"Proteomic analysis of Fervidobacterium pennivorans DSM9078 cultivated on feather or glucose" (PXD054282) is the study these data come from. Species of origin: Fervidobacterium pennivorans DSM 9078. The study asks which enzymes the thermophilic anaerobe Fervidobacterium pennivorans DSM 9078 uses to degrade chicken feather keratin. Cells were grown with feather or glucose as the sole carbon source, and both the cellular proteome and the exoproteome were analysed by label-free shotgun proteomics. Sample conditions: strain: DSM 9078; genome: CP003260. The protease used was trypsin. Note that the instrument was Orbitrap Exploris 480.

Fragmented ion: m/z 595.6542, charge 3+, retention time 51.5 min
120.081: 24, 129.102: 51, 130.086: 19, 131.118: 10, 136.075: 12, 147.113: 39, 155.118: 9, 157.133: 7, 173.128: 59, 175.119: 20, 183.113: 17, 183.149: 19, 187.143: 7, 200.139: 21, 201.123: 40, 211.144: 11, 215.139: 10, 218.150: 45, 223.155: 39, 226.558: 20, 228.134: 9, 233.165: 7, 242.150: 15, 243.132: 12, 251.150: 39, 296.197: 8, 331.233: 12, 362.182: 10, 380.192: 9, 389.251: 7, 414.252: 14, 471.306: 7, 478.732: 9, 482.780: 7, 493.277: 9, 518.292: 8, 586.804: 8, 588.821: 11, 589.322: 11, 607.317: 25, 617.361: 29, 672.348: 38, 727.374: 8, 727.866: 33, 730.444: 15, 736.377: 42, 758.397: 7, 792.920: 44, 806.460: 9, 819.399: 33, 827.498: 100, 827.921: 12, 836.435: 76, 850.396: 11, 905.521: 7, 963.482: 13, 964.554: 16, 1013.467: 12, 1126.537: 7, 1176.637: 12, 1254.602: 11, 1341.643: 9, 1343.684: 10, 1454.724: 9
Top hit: LSLQNEIERNEQIAK - 99%
Mods: none; Chemical formula: C75H129N23O27; Mass error: -1.2 ppm; Backbone bonds with an ion: 7 of 14; From protein: Rad50/SbcC-type AAA domain-containing protein (Ferpe_1043, H9UCA7); Location: 359-373; Organism: Fervidobacterium pennivorans; Precursor neutral mass: 1783.941 Da
Fragment matches:
  147.113 y1
  218.150 y2
  331.233 y3
  1343.684 y11
  672.348 y11^2+
  736.377 y12^2+
  792.920 y13^2+
  836.435 y14^2+
  201.123 b2
  1454.724 b12
  727.866 b12^2+
  129.102 y1-18
  130.086 y1-17
  200.139 y2-18
  727.374 y12-18^2+
  827.921 y14-17^2+
  183.113 b2-18
  296.197 b3-18
  173.128 a2
  215.139 int EI-28
  242.150 int LQ
  243.132 int EI